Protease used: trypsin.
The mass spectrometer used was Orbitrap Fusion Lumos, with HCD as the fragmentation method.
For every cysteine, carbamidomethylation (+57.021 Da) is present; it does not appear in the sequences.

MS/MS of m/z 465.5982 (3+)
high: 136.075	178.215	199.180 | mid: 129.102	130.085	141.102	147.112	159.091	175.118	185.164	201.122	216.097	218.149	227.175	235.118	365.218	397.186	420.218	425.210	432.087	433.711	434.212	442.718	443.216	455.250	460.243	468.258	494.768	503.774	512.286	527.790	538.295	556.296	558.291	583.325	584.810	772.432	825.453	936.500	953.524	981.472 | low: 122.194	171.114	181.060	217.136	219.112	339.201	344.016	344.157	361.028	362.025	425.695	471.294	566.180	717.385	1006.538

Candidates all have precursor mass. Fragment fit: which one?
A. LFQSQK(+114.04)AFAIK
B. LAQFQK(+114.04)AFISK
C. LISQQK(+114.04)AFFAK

C, namely LISQQK(+114.04)AFFAK.

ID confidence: almost certain, 99%
Assignments: 147.112 = y1, 218.149 = y2, 365.218 = y3, 512.286 = y4, 583.325 = y5, 825.453 = y6, 953.524 = y7, 584.810 = y9^2+, 227.175 = b2, 129.102 = y1-H2O, 130.085 = y1-NH3, 201.122 = y2-NH3, 936.500 = y7-NH3, 199.180 = a2, 344.157 = internal SQQ